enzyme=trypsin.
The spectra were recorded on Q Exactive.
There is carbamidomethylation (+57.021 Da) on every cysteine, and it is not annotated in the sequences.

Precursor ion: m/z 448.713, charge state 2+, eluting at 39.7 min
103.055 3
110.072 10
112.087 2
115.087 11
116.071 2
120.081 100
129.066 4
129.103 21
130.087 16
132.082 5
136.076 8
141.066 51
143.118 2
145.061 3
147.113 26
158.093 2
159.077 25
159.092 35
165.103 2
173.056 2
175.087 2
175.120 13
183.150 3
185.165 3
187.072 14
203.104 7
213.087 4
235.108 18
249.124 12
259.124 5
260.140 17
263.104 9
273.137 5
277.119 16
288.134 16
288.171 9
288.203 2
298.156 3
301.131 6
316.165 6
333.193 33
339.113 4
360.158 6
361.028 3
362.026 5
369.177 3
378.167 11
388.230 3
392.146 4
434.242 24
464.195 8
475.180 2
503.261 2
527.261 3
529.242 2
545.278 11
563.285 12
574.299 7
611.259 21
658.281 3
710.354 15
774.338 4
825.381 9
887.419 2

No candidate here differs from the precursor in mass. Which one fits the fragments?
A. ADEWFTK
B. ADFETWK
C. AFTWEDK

The answer is ADFETWK, option B. Match counts for b and y ions: 4 for A, 7 for B and 2 for C.

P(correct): 99%
Fragment matches: 120.081 F immonium; 129.103 y_1-H2O; 130.087 y_1-NH3; 147.113 y_1; 159.077 a_2; 159.092 W immonium; 187.072 b_2; 235.108 internal DF-CO; 249.124 internal FE-CO; 260.140 internal TW-CO; 263.104 internal DF; 277.119 internal FE; 288.134 internal TW; 316.165 y_2-NH3; 333.193 y_2; 360.158 internal FET-H2O; 378.167 internal FET; 392.146 internal DFE; 434.242 y_3; 545.278 y_4-H2O; 563.285 y_4; 710.354 y_5; 825.381 y_6
Apparently also in the isolation window: HYIDELADNVR (3+), giving 175.120 y_1; 301.131 b_2; 388.230 y_3; 503.261 y_4; 529.242 b_4; 574.299 y_5; 658.281 b_5